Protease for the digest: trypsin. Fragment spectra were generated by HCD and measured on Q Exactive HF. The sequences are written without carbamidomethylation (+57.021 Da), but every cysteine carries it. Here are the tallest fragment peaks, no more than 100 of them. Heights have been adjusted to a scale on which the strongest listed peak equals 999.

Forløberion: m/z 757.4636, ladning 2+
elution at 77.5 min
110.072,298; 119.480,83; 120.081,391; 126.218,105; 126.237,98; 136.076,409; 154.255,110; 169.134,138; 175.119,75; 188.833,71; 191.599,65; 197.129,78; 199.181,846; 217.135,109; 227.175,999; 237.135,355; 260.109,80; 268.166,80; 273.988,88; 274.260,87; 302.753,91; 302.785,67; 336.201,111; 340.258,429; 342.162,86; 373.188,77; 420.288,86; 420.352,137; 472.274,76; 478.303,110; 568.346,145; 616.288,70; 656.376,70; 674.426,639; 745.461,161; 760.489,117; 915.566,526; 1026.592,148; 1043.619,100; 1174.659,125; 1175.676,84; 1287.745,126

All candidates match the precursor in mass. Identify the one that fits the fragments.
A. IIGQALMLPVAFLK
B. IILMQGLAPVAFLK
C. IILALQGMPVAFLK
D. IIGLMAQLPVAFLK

B, which is IILMQGLAPVAFLK. b and y ions that find a matching peak: 4 for A, 10 for B, 6 for C and 5 for D.

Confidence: confident, 99%
Explained peaks: 120.081 [Imm-F]; 169.134 [internal PV-CO]; 197.129 [internal PV]; 199.181 [a2+]; 227.175 [b2+]; 268.166 [internal APV]; 340.258 [b3+]; 373.188 [internal LMQ]; 478.303 [y4+]; 656.376 [b6+]; 674.426 [y6+]; 745.461 [y7+]; 915.566 [y9+]; 1026.592 [y10-NH3+]; 1043.619 [y10+]; 1174.659 [y11+]; 1287.745 [y12+]